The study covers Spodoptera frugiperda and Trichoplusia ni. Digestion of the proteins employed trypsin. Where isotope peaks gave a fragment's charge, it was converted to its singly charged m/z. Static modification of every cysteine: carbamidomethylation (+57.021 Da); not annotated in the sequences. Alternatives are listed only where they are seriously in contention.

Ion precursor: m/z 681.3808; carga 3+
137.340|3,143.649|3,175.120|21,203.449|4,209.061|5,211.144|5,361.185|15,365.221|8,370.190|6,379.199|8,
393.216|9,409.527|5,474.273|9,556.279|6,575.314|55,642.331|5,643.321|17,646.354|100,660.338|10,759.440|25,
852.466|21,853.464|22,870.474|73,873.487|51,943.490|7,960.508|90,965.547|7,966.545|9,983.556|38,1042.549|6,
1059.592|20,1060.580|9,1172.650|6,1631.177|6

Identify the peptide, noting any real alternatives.
QPALYSPLLVSNLATLADR
Chance of being right: 99%

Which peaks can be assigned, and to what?
175.120 -> y1, 211.144 -> PL internal, 361.185 -> y3, 393.216 -> b4-NH3, 474.273 -> y4, 556.279 -> b5-NH3, 575.314 -> y5, 642.331 -> b6-H2O, 643.321 -> b6-NH3, 646.354 -> y6, 660.338 -> b6, 759.440 -> y7, 852.466 -> b8-H2O, 853.464 -> b8-H2O 13C, 870.474 -> b8, 873.487 -> y8, 943.490 -> y9-NH3, 960.508 -> y9, 965.547 -> b9-H2O, 966.545 -> b9-NH3, 983.556 -> b9, 1042.549 -> y10-NH3, 1059.592 -> y10, 1172.650 -> y11

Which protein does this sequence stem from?
Protein transport protein sec16 (LOC113494061, A0A7E5VI51, Trichoplusia ni), residues 2166 to 2184.

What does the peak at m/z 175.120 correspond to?
The m/z 175.120 peak is y1, meaning the last residue (R), charge 1+.

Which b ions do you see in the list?
b6, b8 and b9.

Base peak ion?
The ion observed at m/z 646.354 is y6. It represents the last 6 residues (ATLADR), charge 1+.